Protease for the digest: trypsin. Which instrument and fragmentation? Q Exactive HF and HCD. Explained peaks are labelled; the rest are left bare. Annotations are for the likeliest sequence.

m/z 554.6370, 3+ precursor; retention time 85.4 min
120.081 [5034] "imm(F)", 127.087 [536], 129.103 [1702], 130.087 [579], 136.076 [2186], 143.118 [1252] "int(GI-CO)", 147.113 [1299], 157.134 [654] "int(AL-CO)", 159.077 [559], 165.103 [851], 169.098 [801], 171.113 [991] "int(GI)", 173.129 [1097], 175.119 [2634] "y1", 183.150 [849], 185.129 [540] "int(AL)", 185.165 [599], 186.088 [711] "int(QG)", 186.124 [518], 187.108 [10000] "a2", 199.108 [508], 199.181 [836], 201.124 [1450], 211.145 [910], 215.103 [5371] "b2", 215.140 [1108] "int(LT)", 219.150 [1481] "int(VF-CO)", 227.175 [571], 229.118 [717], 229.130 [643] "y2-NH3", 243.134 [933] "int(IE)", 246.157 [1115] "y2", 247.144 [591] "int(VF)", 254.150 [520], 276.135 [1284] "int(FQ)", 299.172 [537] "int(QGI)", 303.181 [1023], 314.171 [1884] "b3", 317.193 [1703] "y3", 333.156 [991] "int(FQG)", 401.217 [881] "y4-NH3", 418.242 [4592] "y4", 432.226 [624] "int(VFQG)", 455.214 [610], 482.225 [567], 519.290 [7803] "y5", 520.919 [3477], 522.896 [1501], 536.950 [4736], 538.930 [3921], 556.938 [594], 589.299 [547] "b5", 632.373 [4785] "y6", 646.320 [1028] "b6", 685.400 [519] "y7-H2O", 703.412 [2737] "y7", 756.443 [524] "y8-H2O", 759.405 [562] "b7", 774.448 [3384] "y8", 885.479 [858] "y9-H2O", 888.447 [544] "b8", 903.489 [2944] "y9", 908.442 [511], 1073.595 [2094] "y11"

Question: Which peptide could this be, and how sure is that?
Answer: DVVFQGIEAALTTAAR
Estimated probability: 0.99